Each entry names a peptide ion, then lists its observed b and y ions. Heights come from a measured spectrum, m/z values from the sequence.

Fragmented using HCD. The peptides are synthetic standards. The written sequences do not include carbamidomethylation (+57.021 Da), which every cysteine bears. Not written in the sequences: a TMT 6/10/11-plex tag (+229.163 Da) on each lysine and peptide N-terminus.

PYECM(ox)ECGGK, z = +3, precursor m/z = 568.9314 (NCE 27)
-----
325.678 / 14 <y4++>
376.276 / 11 <y1+>
433.297 / 35 <y2+>
490.319 / 92 <y3+>
543.733 / 27 <y7++>
619.329 / 40 <b3+>
650.349 / 100 <y4+>
779.392 / 60 <y5+>
926.395 / 13 <b5+>
-----

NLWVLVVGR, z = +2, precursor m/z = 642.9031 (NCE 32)
-----
175.119 / 61 <y1+>
232.140 / 14 <y2+>
331.209 / 17 <y3+>
344.213 / 71 <b1+>
430.277 / 16 <y4+>
457.297 / 68 <b2+>
543.361 / 34 <y5+>
742.445 / 92 <b4+>
828.509 / 74 <y7+>
855.529 / 100 <b5+>
941.593 / 50 <y8+>
954.597 / 83 <b6+>
1053.666 / 19 <b7+>
1110.687 / 21 <b8+>
-----

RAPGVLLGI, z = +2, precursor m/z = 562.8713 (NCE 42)
-----
132.102 / 21 <y1+>
189.123 / 34 <y2+>
302.207 / 5 <y3+>
306.195 / 33 <b4++>
355.729 / 65 <b5++>
386.271 / 20 <b1+>
412.271 / 100 <b6++>
415.292 / 2 <y4+>
457.308 / 8 <b2+>
468.813 / 23 <b7++>
497.324 / 14 <b8++>
611.383 / 16 <b4+>
668.434 / 4 <y7+>
710.451 / 62 <b5+>
823.535 / 39 <b6+>
936.619 / 3 <b7+>
993.641 / 4 <b8+>
-----

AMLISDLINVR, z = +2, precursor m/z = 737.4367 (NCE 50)
-----
175.119 / 68 <y1+>
274.187 / 16 <y2+>
301.207 / 100 <b1+>
388.230 / 7 <y3+>
432.248 / 76 <b2+>
501.314 / 5 <y4+>
545.332 / 54 <b3+>
614.398 / 23 <y5+>
658.416 / 13 <b4+>
729.425 / 2 <y6+>
745.448 / 4 <b5+>
816.457 / 2 <y7+>
860.475 / 34 <b6+>
929.541 / 1 <y8+>
973.559 / 2 <b7+>
-----

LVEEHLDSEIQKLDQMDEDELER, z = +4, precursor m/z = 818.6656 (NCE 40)
-----
175.119 / 28 <y1+>
304.162 / 2 <y2+>
343.254 / 27 <b1+>
417.246 / 8 <y3+>
419.237 / 47 <b5++>
442.323 / 20 <b2+>
475.779 / 6 <b6++>
533.293 / 24 <b7++>
546.288 / 25 <y4+>
571.365 / 49 <b3+>
576.809 / 7 <b8++>
641.330 / 7 <b9++>
661.315 / 8 <y5+>
700.408 / 100 <b4+>
703.393 / 1 <b14+++>
761.901 / 2 <b11++>
790.358 / 17 <y6+>
837.467 / 14 <b5+>
875.430 / 5 <y12++>
905.385 / 5 <y7+>
939.459 / 5 <y13++>
950.551 / 2 <b6+>
996.001 / 4 <y14++>
1036.425 / 6 <y8+>
1060.523 / 2 <y15++>
1065.578 / 2 <b7+>
1104.039 / 6 <y16++>
1161.552 / 8 <y17++>
1164.484 / 12 <y9+>
1218.094 / 3 <y18++>
1279.511 / 6 <y10+>
1392.595 / 4 <y11+>
-----

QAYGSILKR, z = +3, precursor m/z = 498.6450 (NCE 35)
-----
175.119 / 100 <y1+>
266.692 / 6 <y2++>
323.234 / 6 <y3++>
358.229 / 38 <b1+>
379.776 / 6 <y4++>
423.292 / 4 <y5++>
429.266 / 40 <b2+>
451.803 / 9 <y6++>
532.377 / 4 <y2+>
533.335 / 16 <y7++>
568.853 / 50 <y8++>
592.329 / 17 <b3+>
649.351 / 30 <b4+>
660.408 / 58 <b8++>
736.383 / 54 <b5+>
758.545 / 2 <y4+>
845.577 / 2 <y5+>
849.467 / 19 <b6+>
902.598 / 10 <y6+>
962.551 / 10 <b7+>
1065.662 / 7 <y7+>
1136.699 / 13 <y8+>
-----

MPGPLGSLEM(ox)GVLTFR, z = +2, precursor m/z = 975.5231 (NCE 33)
-----
175.119 / 7 <y1+>
322.187 / 3 <y2+>
361.211 / 100 <b1+>
423.235 / 4 <y3+>
458.263 / 3 <b2+>
515.285 / 7 <b3+>
536.319 / 3 <y4+>
635.388 / 2 <y5+>
692.409 / 3 <y6+>
718.384 / 4 <y13++>
725.422 / 4 <b5+>
746.895 / 1 <y14++>
782.443 / 2 <b6+>
795.421 / 22 <y15++>
839.444 / 3 <y7+>
869.475 / 2 <b7+>
968.487 / 5 <y8+>
982.559 / 2 <b8+>
1111.602 / 4 <b9+>
1168.603 / 1 <y10+>
1225.625 / 3 <y11+>
1435.761 / 1 <y13+>
1492.783 / 1 <y14+>
1527.811 / 1 <b13+>
1589.836 / 9 <y15+>
-----

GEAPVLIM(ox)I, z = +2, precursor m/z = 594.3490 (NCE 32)
-----
132.102 / 1 <y1+>
279.137 / 47 <y2+>
392.221 / 8 <y3+>
416.234 / 5 <b2+>
487.271 / 18 <b3+>
584.324 / 4 <b4+>
683.393 / 69 <b5+>
796.477 / 100 <b6+>
909.561 / 26 <b7+>
1056.596 / 2 <b8+>
-----

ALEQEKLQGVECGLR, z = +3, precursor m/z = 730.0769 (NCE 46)
-----
175.119 / 81 <y1+>
288.203 / 6 <y2+>
301.207 / 100 <b1+>
345.224 / 15 <y3+>
414.291 / 42 <b2+>
505.255 / 41 <y4+>
543.334 / 47 <b3+>
579.350 / 27 <b6++>
634.298 / 8 <y5+>
635.892 / 9 <b7++>
671.393 / 23 <b4+>
694.898 / 2 <y10++>
699.922 / 10 <b8++>
728.432 / 14 <b9++>
733.366 / 4 <y6+>
759.419 / 1 <y11++>
777.966 / 2 <b10++>
790.388 / 17 <y7+>
800.435 / 20 <b5+>
842.488 / 3 <b11++>
918.446 / 9 <y8+>
1031.530 / 10 <y9+>
-----

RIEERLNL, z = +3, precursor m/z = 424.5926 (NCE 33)
-----
132.102 / 90 <y1+>
193.639 / 100 <b1++>
246.145 / 26 <y2+>
250.181 / 11 <b2++>
314.703 / 84 <b3++>
379.224 / 79 <b4++>
386.271 / 11 <b1+>
457.274 / 37 <b5++>
513.817 / 53 <b6++>
570.838 / 21 <b7++>
644.373 / 63 <y5+>
757.441 / 5 <b4+>
773.415 / 37 <y6+>
886.499 / 26 <y7+>
-----

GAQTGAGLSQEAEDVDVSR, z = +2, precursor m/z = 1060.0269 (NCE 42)
-----
175.119 / 51 <y1+>
262.151 / 15 <y2+>
287.192 / 35 <b1+>
358.229 / 39 <b2+>
361.219 / 100 <y3+>
476.246 / 8 <y4+>
486.287 / 33 <b3+>
575.315 / 40 <y5+>
587.335 / 12 <b4+>
644.357 / 16 <b5+>
690.342 / 7 <y6+>
715.394 / 13 <b6+>
772.415 / 22 <b7+>
819.384 / 2 <y7+>
885.499 / 9 <b8+>
890.421 / 6 <y8+>
972.531 / 5 <b9+>
1019.464 / 2 <y9+>
1100.590 / 2 <b10+>
1229.632 / 2 <b11+>
1234.555 / 2 <y11+>
1404.660 / 1 <y13+>
-----

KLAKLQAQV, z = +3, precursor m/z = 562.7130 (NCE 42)
-----
118.086 / 27 <y1+>
246.145 / 20 <y2+>
294.218 / 80 <b1++>
317.182 / 7 <y3+>
350.760 / 57 <b2++>
386.278 / 57 <b3++>
445.241 / 3 <y4+>
564.907 / 80 <b4++>
587.428 / 37 <b1+>
621.449 / 53 <b5++>
685.479 / 100 <b6++>
700.512 / 17 <b2+>
720.997 / 33 <b7++>
771.549 / 20 <b3+>
785.026 / 7 <b8++>
915.582 / 10 <y6+>
986.620 / 7 <y7+>
1099.704 / 10 <y8+>
-----

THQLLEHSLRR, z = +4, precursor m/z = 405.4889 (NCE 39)
-----
175.119 / 100 <y1+>
234.642 / 9 <b2++>
298.671 / 13 <b3++>
331.218 / 39 <b1+>
334.701 / 14 <y5++>
355.213 / 2 <b4++>
399.222 / 8 <y6++>
455.764 / 11 <y7++>
468.277 / 30 <b2+>
512.307 / 11 <y8++>
531.336 / 4 <y4+>
596.335 / 6 <b3+>
668.395 / 2 <y5+>
709.419 / 1 <b4+>
-----